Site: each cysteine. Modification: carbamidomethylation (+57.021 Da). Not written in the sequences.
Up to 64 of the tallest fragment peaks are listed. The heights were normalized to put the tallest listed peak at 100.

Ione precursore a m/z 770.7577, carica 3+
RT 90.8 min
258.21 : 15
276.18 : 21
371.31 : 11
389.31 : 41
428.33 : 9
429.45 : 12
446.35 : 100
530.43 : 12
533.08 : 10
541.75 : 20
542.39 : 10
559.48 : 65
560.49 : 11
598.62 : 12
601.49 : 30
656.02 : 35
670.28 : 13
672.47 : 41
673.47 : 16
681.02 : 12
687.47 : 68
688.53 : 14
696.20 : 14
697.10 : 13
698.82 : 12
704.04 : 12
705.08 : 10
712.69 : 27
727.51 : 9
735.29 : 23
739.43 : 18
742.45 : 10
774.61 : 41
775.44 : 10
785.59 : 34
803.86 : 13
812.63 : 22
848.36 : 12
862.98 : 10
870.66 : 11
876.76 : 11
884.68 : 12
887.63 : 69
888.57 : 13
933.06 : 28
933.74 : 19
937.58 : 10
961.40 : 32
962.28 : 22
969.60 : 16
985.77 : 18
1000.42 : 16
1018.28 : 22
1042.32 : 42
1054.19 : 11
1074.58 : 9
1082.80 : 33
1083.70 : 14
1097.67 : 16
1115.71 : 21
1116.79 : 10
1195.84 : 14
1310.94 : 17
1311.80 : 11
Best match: FSIKSNYELIDILSQLGIEK
Posterior probability: 0.99
Could also be: none
Monoisotopic mass: 2309.2519 Da
Precursor mass error: -0.3 ppm
Matched intensity: 55%
Backbone bonds with an ion: 10 of 19
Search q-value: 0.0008
Precursor neutral mass: 2309.251 Da
Ions assigned:
mz,ion
446.35,y4
887.63,y8
687.47,y6
559.48,y5
389.31,y3
774.61,y7
656.02,b11(2+)
961.40,b17(2+)
933.06,b16(2+)
712.69,b12(2+)
1018.28,b18(2+)
812.63,b14(2+)
276.18,y2
1115.71,y10
969.60,b8
1097.67,y10-H2O
258.21,y2-H2O
1195.84,b10
688.53,y6 M+1
888.57,y8 M+1
598.62,b10(2+)
371.31,y3-H2O
560.49,y5 M+1
876.76,b15(2+)
775.44,y7 M+1
1116.79,y10 M+1
428.33,y4-H2O

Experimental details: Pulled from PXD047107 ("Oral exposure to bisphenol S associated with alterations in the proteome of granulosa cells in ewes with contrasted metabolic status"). Source species: Ovis aries. Sample conditions: strain: Ile-de-France; material: granulosa cells from preovulatory follicles; fraction: gel band 2. The protein sample was treated with trypsin for digestion. These spectra were measured on LTQ Orbitrap Velos. MS2 resolution: low (0.5 m/z tolerance).